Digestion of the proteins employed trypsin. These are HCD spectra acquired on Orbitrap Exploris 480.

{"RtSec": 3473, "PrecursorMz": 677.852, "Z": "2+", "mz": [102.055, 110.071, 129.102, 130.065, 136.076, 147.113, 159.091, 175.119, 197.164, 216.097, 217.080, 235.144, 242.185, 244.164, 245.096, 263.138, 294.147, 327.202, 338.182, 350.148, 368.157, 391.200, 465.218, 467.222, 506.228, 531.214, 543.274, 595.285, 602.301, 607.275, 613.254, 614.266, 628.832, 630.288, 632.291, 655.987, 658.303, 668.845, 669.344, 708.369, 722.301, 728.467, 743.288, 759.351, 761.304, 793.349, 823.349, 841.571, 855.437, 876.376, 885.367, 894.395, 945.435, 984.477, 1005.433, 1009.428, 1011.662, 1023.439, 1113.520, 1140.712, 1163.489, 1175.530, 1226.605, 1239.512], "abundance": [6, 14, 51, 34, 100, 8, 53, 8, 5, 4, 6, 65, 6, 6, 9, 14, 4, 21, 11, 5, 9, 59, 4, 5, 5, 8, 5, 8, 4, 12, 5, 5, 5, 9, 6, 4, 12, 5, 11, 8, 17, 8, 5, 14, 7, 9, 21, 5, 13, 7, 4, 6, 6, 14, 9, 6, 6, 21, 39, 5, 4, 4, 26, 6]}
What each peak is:
- 175.119: y1
- 338.182: y2
- 467.222: y3
- 595.285: y4
- 708.369: y5
- 855.437: y6
- 984.477: y7
- 1113.520: y8
- 1226.605: y9
- 242.185: b2
- 668.845: prec-18^2
- 669.344: prec-17^2
- 102.055: imm. E
- 136.076: imm. Y
Interpretation: KLEEFIQEYR 0.99
PTMs: none
Chemical formula: C62H95N15O19
Calculated mass: 1353.6929 Da
Explained intensity: 29%
Bonds covered: 9 of 9
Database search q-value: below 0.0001
Observed mass: 1353.689 Da
Order not fixed by the main ion series: none
Another precursor seems to contribute: YVETHYTEWTDTDPM[Oxidation]K/3 at m/z 677.96, with y1 147.113, b2 263.138, y2 294.147, y3 391.200, y4 506.228, y5 607.275, b5 630.288, y6 722.301, b6 793.349, y7 823.349, b7 894.395, y8 1009.428, b8 1023.439, y10 1239.512